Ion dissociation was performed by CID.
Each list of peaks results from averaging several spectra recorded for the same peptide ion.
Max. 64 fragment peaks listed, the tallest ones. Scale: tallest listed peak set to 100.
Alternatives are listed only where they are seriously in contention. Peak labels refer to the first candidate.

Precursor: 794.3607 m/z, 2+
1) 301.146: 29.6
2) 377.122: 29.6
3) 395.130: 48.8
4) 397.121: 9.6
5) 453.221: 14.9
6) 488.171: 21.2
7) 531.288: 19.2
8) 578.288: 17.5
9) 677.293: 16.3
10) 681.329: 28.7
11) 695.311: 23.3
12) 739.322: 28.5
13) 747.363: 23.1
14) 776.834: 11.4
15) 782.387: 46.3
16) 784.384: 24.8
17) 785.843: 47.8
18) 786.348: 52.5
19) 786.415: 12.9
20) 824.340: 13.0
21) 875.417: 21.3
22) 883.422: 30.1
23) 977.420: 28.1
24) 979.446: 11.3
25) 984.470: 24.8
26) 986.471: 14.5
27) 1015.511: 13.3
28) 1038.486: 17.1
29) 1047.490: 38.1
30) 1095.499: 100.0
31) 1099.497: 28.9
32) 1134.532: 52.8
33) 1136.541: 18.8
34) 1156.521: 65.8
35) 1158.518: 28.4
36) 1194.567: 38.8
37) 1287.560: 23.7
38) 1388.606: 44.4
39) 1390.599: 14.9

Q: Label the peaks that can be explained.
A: y3 (453.221); y5 (681.329); y6 (782.387); y7 (883.422); y8 (984.470); y9 (1099.497); y10 (1156.521); y11 (1287.560); y12 (1388.606); b3 (301.146); parent-NH3 2+ (785.843); parent-NH3 2+ isotope (786.348)

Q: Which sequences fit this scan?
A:
#1 AQTMGDTTTLDFMR | 99%

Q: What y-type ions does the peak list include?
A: y3, y5, y6, y7, y8, y9, y10, y11 and y12.

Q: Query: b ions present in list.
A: b3.